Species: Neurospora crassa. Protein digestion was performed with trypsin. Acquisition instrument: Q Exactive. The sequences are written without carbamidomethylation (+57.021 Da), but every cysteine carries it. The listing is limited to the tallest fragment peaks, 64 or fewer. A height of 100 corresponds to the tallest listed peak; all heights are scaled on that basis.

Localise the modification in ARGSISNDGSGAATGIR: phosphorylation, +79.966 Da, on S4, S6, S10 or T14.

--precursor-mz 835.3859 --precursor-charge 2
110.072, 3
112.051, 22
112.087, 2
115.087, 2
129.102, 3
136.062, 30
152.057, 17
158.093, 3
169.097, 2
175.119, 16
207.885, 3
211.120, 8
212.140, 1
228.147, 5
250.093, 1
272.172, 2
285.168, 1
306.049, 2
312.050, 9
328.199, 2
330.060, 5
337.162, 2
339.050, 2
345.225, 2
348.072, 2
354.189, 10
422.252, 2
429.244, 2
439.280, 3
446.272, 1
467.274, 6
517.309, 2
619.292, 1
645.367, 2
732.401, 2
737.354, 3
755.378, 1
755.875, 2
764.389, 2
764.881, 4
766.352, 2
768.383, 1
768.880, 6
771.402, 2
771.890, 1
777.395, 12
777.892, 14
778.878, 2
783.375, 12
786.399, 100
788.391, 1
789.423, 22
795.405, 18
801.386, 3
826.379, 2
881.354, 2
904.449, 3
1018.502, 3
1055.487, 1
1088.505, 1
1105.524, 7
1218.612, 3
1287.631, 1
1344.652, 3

The modification resides on S4; written in full, ARGS(+79.97)ISNDGSGAATGIR. Looking at y12 at 1105.524 and y13 at 1218.612, the match is with S4, not with S6. Supporting ion data: y9 at 789.423, y12 at 1105.524 and y13 at 1218.612. Fit: S4, not S10. What is seen for y9 at 789.423, y12 at 1105.524 and y13 at 1218.612 fits S4 and does not fit T14.

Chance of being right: 99%
Fragment ions: 112.087 -> immonium R-NH3, 158.093 -> y1-NH3, 175.119 -> y1, 211.120 -> b2-NH3, 228.147 -> b2, 285.168 -> b3, 328.199 -> y3-NH3, 345.225 -> y3, 354.189 -> b4-H3PO4, 429.244 -> y4-NH3, 446.272 -> y4, 467.274 -> b5-H3PO4, 517.309 -> y5, 645.367 -> y7, 732.401 -> y8, 783.375 -> b8-H3PO4, 786.399 -> precursor-H3PO4++, 789.423 -> y9, 826.379 -> precursor-H2O++, 881.354 -> b8, 904.449 -> y10, 1018.502 -> y11, 1055.487 -> b12-H3PO4, 1088.505 -> y12-NH3, 1105.524 -> y12, 1218.612 -> y13, 1287.631 -> y14-H3PO4, 1344.652 -> y15-H3PO4